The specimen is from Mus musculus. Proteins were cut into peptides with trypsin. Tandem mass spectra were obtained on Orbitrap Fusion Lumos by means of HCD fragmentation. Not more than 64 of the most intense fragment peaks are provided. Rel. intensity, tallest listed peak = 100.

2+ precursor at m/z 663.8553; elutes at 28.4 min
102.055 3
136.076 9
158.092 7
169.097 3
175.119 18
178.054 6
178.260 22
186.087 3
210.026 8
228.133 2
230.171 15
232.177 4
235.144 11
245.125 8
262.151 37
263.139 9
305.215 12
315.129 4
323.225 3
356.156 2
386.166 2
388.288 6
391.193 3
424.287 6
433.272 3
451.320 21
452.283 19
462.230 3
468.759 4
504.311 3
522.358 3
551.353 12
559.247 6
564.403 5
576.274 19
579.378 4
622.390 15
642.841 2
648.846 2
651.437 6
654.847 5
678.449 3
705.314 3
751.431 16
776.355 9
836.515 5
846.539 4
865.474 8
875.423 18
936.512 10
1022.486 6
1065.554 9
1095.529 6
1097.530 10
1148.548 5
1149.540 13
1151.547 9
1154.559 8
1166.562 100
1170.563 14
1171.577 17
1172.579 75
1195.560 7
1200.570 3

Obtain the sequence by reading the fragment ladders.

Neutral mass 1325.696 Da (precursor m/z 663.8553, 2+).

Stepping through the y ions from the C-terminus, beginning from water plus a proton (19.018):
y1 175.119: +156.101 = R
y2 262.151: +87.032 = S
y3 391.193: +129.042 = E
y4 462.230: +71.037 = A
y5 576.274: +114.044 = N
y6 705.314: +129.040 = E
y7 776.355: +71.041 = A
y8 875.423: +99.068 = V
Final y -> MH+: 451.28 = F with the terminal +304.21

b series, N-terminal residue first, counted from a proton (1.007):
b1 452.283: +451.276 = F with the terminal +304.21
b2 551.353: +99.070 = V
b3 622.390: +71.037 = A
b4 751.431: +129.041 = E
b5 865.474: +114.043 = N
b6 936.512: +71.038 = A
b7 1065.554: +129.042 = E
From the final b ion to the full peptide (MH+, water subtracted): 243.14 = perhaps R + S (order unknown)

matched_peptide = [TMTpro]-FVAENAESR; calculated_mass = 1325.690 Da.

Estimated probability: 99%
Fragment ions: imm. E at 102.055, y1-NH3 at 158.092, y1 at 175.119, y2-NH3 at 245.125, y2 at 262.151, cleaved tag at 305.215, internal AEN at 315.129, internal AENA at 386.166, y3 at 391.193, a1 at 424.287, b1 at 452.283, y4 at 462.230, b2 at 551.353, y5-NH3 at 559.247, y5 at 576.274, b3 at 622.390, precursor-H2O^2+ at 654.847, y6 at 705.314, b4 at 751.431, y7 at 776.355, b5 at 865.474, y8 at 875.423, b6 at 936.512, b7 at 1065.554